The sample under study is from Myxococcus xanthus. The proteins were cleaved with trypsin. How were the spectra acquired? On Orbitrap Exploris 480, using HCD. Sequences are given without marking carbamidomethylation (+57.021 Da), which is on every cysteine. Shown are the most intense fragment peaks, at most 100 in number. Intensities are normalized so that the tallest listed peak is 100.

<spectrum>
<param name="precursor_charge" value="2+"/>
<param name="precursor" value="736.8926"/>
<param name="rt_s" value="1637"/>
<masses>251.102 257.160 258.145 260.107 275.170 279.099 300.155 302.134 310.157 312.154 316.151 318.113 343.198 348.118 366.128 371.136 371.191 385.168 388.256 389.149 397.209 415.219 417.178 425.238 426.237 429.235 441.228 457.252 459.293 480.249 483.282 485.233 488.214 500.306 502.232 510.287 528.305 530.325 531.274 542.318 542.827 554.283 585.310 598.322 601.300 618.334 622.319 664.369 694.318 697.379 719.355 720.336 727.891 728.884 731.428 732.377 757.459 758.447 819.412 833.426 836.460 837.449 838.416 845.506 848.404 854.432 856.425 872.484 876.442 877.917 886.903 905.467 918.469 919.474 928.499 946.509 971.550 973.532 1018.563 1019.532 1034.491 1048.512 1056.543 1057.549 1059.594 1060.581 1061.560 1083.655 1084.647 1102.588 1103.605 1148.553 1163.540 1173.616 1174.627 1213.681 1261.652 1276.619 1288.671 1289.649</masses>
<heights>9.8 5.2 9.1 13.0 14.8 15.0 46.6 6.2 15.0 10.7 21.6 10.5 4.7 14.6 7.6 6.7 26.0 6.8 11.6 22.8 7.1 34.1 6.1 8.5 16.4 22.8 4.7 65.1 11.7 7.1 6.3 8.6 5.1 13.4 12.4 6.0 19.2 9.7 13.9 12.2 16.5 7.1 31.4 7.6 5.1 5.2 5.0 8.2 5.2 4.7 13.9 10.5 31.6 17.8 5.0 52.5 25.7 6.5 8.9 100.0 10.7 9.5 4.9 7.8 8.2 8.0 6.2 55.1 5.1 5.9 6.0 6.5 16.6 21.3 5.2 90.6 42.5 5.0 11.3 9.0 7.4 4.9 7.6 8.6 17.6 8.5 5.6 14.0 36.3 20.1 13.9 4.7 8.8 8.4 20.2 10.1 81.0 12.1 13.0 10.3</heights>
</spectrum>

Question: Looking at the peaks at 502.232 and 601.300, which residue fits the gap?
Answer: The difference is 99.068, which corresponds to valine (V), residue mass 99.068.

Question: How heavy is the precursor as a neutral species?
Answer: The neutral mass is 1471.771 Da, from (m/z − 1.00728) × 2.

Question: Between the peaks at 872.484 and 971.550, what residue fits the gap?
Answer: Measured gap 99.066 versus residue mass 99.068: a match to valine (V).

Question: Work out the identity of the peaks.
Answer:
* 275.17 = y2
* 388.26 = y3
* 459.29 = y4
* 530.33 = y5
* 757.46 = y8
* 872.48 = y9
* 971.55 = y10
* 1102.59 = y11
* 1173.62 = y12
* 1288.67 = y13
* 300.16 = b3
* 371.19 = b4
* 502.23 = b5
* 601.30 = b6
* 257.16 = y2-H2O
* 258.15 = y2-NH3
* 343.20 = a4
* 727.89 = precursor-H2O++
* 318.11 = int(DAM)
* 417.18 = int(DAMV)

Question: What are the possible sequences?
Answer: ALDAMVDGGLAAIQK
Estimated confidence: very high

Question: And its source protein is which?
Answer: Ribonuclease PH (rph, Q1DAT4), residues 213 to 227.